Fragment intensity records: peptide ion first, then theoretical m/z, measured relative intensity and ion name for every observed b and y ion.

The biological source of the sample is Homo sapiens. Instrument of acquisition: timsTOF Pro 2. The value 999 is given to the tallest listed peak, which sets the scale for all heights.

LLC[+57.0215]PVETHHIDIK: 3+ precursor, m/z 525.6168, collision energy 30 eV
375.224 ... 457 (y3)
387.206 ... 680 (b3)
488.308 ... 999 (y4)
496.762 ... 887 (y8++)
546.296 ... 707 (y9++)
594.822 ... 617 (y10++)
625.367 ... 771 (y5)
674.838 ... 819 (y11++)
762.426 ... 404 (y6)
863.473 ... 590 (y7)
992.516 ... 303 (y8)
1091.584 ... 574 (y9)
1188.637 ... 436 (y10)

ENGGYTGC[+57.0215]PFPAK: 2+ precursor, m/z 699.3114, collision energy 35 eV
315.203 ... 921 (y3)
358.136 ... 952 (b4)
462.271 ... 718 (y4)
559.324 ... 195 (y5)
679.268 ... 382 (b7)
719.354 ... 952 (y6)
776.376 ... 999 (y7)
877.424 ... 648 (y8)
1040.487 ... 546 (y9)
1154.530 ... 663 (y11)

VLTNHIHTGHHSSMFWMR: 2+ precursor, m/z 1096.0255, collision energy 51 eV
565.309 ... 627 (b5)
678.393 ... 776 (b6)
815.452 ... 652 (b7)
916.500 ... 966 (b8)
944.412 ... 759 (y7)
973.521 ... 875 (b9)
1110.580 ... 999 (b10)
1275.551 ... 941 (y10)
1513.658 ... 776 (y12)

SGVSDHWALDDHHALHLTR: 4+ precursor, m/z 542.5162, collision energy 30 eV
389.251 ... 261 (y3)
424.248 ... 178 (y7++)
492.778 ... 376 (y8++)
526.310 ... 302 (y4)
583.247 ... 167 (b6)
607.805 ... 483 (y10++)
639.394 ... 571 (y5)
664.347 ... 420 (y11++)
699.865 ... 423 (y12++)
710.431 ... 999 (y6)
769.326 ... 272 (b7)
792.905 ... 313 (y13++)
821.374 ... 228 (b15++)
847.490 ... 543 (y7)
918.948 ... 60 (y15++)
962.464 ... 425 (y16++)
1183.501 ... 121 (b11)

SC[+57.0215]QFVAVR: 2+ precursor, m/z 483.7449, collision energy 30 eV
248.070 ... 105 (b2)
274.187 ... 92 (y2)
345.224 ... 340 (y3)
376.129 ... 41 (b3)
444.293 ... 378 (y4)
523.197 ... 48 (b4)
591.361 ... 999 (y5)
622.265 ... 52 (b5)
719.420 ... 849 (y6)
879.451 ... 61 (y7)

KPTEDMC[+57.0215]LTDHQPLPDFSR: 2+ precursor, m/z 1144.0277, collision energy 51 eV
409.219 ... 999 (y3)
621.299 ... 376 (y5)
831.436 ... 506 (y7)
959.495 ... 479 (y8)
1076.475 ... 787 (b9)
1191.502 ... 438 (b10)

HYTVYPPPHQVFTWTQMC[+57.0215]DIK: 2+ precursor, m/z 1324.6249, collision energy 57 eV
402.177 ... 999 (b3)
664.309 ... 768 (b5)
666.295 ... 692 (y5)
761.362 ... 884 (b6)
1220.585 ... 453 (b10)